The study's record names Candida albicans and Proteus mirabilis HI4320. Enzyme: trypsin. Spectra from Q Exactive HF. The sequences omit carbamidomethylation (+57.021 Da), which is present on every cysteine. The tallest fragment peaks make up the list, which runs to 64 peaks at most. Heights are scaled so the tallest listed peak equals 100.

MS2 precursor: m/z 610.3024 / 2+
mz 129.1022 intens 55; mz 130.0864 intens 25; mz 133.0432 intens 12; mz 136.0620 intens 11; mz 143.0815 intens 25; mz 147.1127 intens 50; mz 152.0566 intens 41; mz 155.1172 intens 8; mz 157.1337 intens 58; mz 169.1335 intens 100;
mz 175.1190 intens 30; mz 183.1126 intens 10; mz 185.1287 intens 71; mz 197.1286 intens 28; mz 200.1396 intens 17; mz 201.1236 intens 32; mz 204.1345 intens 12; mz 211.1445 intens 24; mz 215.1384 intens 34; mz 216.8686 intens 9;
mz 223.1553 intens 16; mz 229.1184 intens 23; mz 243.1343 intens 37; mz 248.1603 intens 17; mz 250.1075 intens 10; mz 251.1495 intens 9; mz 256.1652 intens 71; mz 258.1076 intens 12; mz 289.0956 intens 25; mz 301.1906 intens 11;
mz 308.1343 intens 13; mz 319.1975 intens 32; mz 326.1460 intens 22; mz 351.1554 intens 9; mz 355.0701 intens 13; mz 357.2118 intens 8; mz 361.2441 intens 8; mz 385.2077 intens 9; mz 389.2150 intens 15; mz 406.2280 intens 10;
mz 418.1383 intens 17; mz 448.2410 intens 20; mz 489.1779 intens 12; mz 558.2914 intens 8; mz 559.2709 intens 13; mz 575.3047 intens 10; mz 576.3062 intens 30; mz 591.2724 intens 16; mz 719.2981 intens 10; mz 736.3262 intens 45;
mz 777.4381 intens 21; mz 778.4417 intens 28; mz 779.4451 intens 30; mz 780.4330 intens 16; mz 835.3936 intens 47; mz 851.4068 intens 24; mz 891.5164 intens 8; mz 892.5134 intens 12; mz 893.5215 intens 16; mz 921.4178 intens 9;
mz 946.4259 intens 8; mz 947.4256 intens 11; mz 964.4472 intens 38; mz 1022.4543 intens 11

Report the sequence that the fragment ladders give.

Converting the precursor at m/z 610.3024 (2+) to neutral mass gives 1218.590 Da.

y-ion ladder, read starting at the C-terminus, from H2O plus a proton (19.018):
y1 147.1127: +128.0949 = K
y2 248.1603: +101.0476 = T
y3 319.1975: +71.0372 = A
y4 448.2410: +129.0435 = E
y6 736.3262: +288.0852 = tentatively C(+57.02) + Q, order unknown
y7 835.3936: +99.0674 = V
y8 964.4472: +129.0536 = E
Between the last y ion and the whole peptide (MH+): 255.15 = tentatively R + V, order unknown

Series: b; read from: N-terminus; start: a proton (1.007):
b2 143.0815: +142.0742 = a mass that would fit A + A
b3 256.1652: +113.0837 = L/I
b4 385.2077: +129.0425 = E

The steps fix (142.0742 Da)LEV(288.0852 Da)EATK, where a mass stands for residues that they leave open. Read L as L or I.

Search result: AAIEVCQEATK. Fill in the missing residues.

- AA: calculated 142.074, observed 142.0742
- C[Carbamidomethyl]Q: calculated 288.089, observed 288.0852
Calculated mass 1218.591 Da; observed 1218.590 Da.

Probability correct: 99%
Identified fragments: 256.1652 [b(3)]; 129.1022 [y(1)-H2O]; 147.1127 [y(1)]; 835.3936 [y(7)]; 736.3262 [y(6)]; 964.4472 [y(8)]; 319.1975 [y(3)]; 130.0864 [y(1)-NH3]; 143.0815 [b(2)]; 448.2410 [y(4)]; 248.1603 [y(2)]; 418.1383 [internal CQE]; 559.2709 [y(5)-NH3]; 133.0432 [immonium C(cam)]; 489.1779 [internal CQEA]; 301.1906 [y(3)-H2O]; 719.2981 [y(6)-NH3]; 385.2077 [b(4)]; 357.2118 [a(4)]; 946.4259 [y(8)-H2O]; 558.2914 [y(5)-H2O]